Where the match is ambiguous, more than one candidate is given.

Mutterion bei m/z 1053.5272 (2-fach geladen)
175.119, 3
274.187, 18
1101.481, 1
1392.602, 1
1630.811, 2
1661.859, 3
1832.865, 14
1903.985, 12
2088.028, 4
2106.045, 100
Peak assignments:
y(1) 175.119
y(2) 274.187
y(13) 1661.859
y(15) 1903.985
b(9) 1101.481
b(11) 1392.602
b(15) 1832.865
p 2106.045
Potential peptides: {"SDLERQN(+0.98)QEYQVLLDVR": "weak, 40%", "SDLERQ(+0.98)NQEYQVLLDVR": "very weak, 25%", "SDLERQNQ(+0.98)EYQVLLDVR": "very weak, 25%"}
Too few site-determining ions to place the modification firmly.
Measured neutral mass: 2105.040 Da

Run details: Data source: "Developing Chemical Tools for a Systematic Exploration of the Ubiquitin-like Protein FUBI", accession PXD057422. Material from Homo sapiens was analysed. The sample: strain: HEK293T; material: cell lysate pulldown; extract: neutravidin affinity pulldown. The proteins had been digested by trypsin. Instrument for these spectra: Orbitrap Exploris 480. These are deconvoluted peaks, so an ion of higher charge, the precursor included, can appear at its 1+ m/z.